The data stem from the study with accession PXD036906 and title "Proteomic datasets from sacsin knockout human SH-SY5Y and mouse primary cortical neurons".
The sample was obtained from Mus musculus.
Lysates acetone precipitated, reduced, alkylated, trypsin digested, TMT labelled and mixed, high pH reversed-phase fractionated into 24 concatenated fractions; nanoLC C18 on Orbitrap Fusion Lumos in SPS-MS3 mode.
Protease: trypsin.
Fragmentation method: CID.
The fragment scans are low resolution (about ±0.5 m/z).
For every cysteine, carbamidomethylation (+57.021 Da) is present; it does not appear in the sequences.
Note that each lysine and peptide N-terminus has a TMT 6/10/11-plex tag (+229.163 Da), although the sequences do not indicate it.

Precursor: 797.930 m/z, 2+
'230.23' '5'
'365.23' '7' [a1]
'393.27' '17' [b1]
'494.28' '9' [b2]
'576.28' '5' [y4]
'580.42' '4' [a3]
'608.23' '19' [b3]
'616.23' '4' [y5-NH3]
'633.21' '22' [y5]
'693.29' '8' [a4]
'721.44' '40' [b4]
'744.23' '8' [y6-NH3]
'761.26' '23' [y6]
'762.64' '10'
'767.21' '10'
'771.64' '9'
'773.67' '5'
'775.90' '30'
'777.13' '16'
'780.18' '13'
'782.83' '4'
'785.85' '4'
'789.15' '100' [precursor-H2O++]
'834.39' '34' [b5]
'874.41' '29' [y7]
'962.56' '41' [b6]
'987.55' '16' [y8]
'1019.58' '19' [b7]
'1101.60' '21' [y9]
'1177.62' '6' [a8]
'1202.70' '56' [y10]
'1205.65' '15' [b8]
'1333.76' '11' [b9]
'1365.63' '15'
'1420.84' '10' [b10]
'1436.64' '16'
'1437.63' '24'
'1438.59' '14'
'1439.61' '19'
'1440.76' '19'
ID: YTNLLQGWQSR (prob. 99%)
Modifications: only the fixed ones
Molecular formula: C69[13C]4H112N19[15N]O20
Calculated mass: 1593.8466 Da
Explained intensity: 71%
Backbone bonds with an ion: 10 of 10
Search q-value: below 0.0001
Source protein: Oxysterol-binding protein-related protein 10 (Osbpl10, S4R1M9)
Position in protein: 86-96
Taxon: Mus musculus
Neutral mass: 1593.845 Da